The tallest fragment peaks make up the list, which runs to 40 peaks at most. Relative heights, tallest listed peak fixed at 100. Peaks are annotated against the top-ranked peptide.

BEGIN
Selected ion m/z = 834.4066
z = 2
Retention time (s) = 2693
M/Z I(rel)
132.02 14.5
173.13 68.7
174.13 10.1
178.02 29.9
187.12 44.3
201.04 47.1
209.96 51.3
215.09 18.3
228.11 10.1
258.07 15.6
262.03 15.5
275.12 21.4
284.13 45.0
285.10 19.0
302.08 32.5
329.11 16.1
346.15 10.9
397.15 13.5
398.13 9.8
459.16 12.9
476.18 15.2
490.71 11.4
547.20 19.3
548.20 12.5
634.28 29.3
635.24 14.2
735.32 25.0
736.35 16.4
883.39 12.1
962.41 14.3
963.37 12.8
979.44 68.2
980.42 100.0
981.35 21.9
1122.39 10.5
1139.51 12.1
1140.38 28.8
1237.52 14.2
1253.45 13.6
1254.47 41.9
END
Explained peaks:
- 173.13: a2
- 201.04: b2
- 258.07: y2-NH3
- 275.12: y2
- 284.13: b3-H2O
- 302.08: b3
- 397.15: b4-H2O
- 459.16: y4-NH3
- 476.18: y4
- 490.71: y9 2+
- 547.20: y5
- 634.28: y6
- 635.24: y6 13C
- 735.32: y7
- 962.41: y9-NH3
- 979.44: y9
- 1122.39: y10-NH3
- 1139.51: y10
- 1253.45: y11
Candidate: TVTINC[+57.0215]PFTSANSQK (secure)
Modified residues: carbamidomethylation on C6 | Elemental formula: C70H114N20O25S | Calculated monoisotopic mass: 1666.7985 Da | Matched intensity: 49% | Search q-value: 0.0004 | Measured neutral mass: 1666.799 Da | Residues whose order the peaks leave open: T1-V2, P7-F8, N12-S13, Q14-K15

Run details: The digesting enzyme was trypsin. Fragmentation was done with HCD. Expect fragment mass errors of up to 0.5 m/z.